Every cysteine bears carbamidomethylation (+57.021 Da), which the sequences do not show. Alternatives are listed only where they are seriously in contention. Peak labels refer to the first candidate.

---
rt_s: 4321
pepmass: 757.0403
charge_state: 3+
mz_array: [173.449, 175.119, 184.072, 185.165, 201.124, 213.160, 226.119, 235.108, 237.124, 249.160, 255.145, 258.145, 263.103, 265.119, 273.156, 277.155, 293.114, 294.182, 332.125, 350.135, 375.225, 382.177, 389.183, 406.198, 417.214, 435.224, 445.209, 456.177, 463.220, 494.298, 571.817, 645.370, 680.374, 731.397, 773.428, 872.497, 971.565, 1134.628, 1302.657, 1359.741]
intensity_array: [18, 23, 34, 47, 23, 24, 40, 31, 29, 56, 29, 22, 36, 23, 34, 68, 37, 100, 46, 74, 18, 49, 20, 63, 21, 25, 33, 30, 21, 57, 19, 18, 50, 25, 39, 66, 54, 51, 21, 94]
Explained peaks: 175.119 y1, 645.370 y5, 773.428 y6, 872.497 y7, 971.565 y8, 1134.628 y9, 1359.741 y11, 680.374 y11 2+, 184.072 b3-H2O, 258.145 internal GVT, 389.183 internal PQY
Peptide call: GSGVTYDETPQYVVQNEVKR 0.90
Molecular formula: C98H153N27O35
Error: -1.4 ppm
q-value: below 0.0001
Taxon: Fusobacterium nucleatum
Precursor neutral mass: 2268.099 Da
Residues the ladder does not order: G1-T9, P10-Q11, N16-K19

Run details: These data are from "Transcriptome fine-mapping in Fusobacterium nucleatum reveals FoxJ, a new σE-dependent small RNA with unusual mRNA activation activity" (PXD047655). Species of origin: Fusobacterium nucleatum subsp. nucleatum ATCC 23726. Enzyme used for proteolysis: trypsin. Run on Orbitrap Fusion, fragmented with HCD.